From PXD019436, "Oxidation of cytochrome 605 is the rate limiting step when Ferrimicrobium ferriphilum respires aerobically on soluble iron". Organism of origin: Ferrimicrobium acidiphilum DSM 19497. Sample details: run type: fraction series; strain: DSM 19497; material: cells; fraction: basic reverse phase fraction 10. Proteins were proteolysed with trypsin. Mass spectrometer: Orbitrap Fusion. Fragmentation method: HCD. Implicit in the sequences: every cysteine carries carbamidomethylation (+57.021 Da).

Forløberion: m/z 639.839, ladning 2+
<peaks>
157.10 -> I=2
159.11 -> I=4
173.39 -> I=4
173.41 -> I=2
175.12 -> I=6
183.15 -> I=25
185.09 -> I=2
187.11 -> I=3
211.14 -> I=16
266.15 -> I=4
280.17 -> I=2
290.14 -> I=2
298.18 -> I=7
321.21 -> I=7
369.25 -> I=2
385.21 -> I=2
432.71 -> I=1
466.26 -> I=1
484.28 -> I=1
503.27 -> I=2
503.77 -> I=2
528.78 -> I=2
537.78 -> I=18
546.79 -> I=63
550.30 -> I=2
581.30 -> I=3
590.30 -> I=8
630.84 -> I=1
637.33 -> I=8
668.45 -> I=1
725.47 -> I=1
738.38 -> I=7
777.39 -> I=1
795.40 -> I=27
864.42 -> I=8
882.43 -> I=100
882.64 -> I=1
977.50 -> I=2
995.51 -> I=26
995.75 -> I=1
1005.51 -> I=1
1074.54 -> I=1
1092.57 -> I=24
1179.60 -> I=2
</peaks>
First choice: VSPLSGTSFIDR
How sure: 0.99
Lower-ranked matches: none
Molecular formula: C56H91N15O19
Share of listed intensity explained: 93%
Cleavages seen: 10 of 11
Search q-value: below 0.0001
Organism: Ferrimicrobium acidiphilum
Residues the ladder does not order: F9-I10
Annotated peaks: 157.10: internal SP-28, 159.11: a2, 175.12: y1, 183.15: internal PL-28, 185.09: internal SP, 187.11: b2, 211.14: internal PL, 266.15: b3-18, 280.17: internal SPL-18, 290.14: y2, 298.18: internal SPL, 385.21: internal SPLS, 432.71: y8-18^2, 466.26: b5-18, 484.28: b5, 537.78: y10-18^2, 546.79: y10^2, 550.30: y4, 581.30: y11-18^2, 590.30: y11^2, 630.84: p-18^2, 637.33: y5, 738.38: y6, 777.39: y7-18, 795.40: y7, 864.42: y8-18, 882.43: y8, 977.50: y9-18, 995.51: y9, 1092.57: y10, 1179.60: y11